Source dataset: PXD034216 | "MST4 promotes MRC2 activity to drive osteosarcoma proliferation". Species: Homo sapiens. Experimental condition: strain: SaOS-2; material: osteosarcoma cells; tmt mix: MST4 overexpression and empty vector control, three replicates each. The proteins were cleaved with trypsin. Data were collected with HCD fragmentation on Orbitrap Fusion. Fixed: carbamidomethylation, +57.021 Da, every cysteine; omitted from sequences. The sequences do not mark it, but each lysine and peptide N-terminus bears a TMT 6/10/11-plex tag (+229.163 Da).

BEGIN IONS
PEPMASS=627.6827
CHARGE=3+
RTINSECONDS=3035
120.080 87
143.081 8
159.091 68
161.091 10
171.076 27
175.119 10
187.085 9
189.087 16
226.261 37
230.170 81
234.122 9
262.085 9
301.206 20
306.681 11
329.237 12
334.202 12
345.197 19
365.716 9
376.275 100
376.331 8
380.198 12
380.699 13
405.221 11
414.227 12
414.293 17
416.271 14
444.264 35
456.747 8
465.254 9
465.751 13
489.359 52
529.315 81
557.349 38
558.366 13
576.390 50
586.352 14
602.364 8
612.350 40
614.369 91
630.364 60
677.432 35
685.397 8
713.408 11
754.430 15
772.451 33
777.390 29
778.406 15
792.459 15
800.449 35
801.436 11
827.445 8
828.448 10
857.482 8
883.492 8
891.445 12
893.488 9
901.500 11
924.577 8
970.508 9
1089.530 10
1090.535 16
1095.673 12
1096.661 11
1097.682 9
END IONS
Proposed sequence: DVIGWTSTDTSLK
P(correct): 99%
Modifications: only the fixed ones; Molecular formula: C78[13C]8H139N17[15N]2O27; Precursor error: -1.8 ppm; Matched intensity: 46%; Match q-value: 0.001; Protein's organism: Homo sapiens; Neutral mass: 1880.026 Da; Residues whose order the peaks leave open: S7-T8
Annotation: {"376.28": "y1", "489.36": "y2", "576.39": "y3", "677.43": "y4", "792.46": "y5", "345.20": "b1", "444.26": "b2", "557.35": "b3", "614.37": "b4", "800.45": "b5", "901.50": "b6", "883.49": "b6-H2O", "970.51": "b7-H2O", "416.27": "a2", "772.45": "a5", "159.09": "immonium W", "230.17": "cleaved tag"}